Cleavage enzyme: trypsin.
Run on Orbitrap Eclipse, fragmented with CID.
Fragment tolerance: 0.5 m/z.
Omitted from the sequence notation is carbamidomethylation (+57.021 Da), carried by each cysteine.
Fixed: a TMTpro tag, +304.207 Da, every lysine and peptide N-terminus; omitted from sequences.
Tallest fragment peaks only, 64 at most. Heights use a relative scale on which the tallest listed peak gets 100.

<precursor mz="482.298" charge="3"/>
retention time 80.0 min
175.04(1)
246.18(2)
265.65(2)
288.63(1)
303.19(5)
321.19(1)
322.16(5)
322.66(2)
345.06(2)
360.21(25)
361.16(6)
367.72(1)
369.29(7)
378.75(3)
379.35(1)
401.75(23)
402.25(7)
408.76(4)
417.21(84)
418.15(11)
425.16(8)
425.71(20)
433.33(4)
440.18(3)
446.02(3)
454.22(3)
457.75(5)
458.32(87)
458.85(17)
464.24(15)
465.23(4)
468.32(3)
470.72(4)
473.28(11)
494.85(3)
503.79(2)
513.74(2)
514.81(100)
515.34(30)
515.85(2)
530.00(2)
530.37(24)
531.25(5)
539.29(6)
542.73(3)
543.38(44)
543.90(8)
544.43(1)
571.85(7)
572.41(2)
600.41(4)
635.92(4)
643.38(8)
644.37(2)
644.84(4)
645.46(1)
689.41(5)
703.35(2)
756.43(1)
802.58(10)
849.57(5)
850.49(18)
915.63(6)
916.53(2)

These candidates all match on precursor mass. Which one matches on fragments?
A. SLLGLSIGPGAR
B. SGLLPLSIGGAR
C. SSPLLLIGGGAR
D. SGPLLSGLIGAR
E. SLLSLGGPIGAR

Answer: C, SSPLLLIGGGAR.

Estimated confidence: secure, 99%
Peak identities: 303.19 is y3, 322.16 is y7^2+, 360.21 is y4, 361.16 is y4 isotope, 378.75 is y8^2+, 401.75 is b5^2+, 417.21 is y5, 418.15 is y5 isotope, 458.32 is b6^2+, 514.81 is b7^2+, 530.37 is y6, 531.25 is y6 isotope, 543.38 is b8^2+, 571.85 is b9^2+, 600.41 is b10^2+, 635.92 is b11^2+, 643.38 is y7, 644.37 is y7 isotope, 689.41 is b4, 802.58 is b5, 915.63 is b6, 916.53 is b6 isotope